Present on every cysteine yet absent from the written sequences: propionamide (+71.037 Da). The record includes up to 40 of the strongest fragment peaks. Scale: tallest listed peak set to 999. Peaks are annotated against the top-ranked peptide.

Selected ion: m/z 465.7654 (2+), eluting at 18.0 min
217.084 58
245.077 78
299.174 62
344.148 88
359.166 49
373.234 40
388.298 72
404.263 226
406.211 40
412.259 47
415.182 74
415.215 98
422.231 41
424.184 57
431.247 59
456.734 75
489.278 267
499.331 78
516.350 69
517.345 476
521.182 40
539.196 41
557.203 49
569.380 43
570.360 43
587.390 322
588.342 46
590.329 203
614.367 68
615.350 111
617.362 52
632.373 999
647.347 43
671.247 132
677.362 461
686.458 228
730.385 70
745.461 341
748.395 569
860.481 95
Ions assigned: 388.298 y(3), 516.350 y(4), 587.390 y(5), 686.458 y(6), 245.077 b(2), 344.148 b(3), 415.182 b(4), 499.331 y(4)-NH3, 570.360 y(5)-NH3, 217.084 a(2)
Assignment: DEVAQLKK, high
Theoretical neutral mass: 929.5182 Da; Precursor error: -2.1 ppm; Matched intensity: 18%; Bond coverage: 4 of 7; Source protein: L-lactate dehydrogenase B chain (LDHB, P07195); Position in protein: 312-319; Taxon: Homo sapiens; Neutral mass: 929.516 Da; Stretches of unproven order: D1-E2, L6-K8

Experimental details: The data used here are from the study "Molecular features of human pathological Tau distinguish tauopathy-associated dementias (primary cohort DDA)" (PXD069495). Organism(s): Homo sapiens. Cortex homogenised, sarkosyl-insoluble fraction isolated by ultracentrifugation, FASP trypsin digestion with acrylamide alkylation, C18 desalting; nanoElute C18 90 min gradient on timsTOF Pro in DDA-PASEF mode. Recorded for this sample: material: cerebral cortex; clinical group: Alzheimer disease; extract: sarkosyl-insoluble fraction. Enzyme: trypsin. Instrument: timsTOF Pro.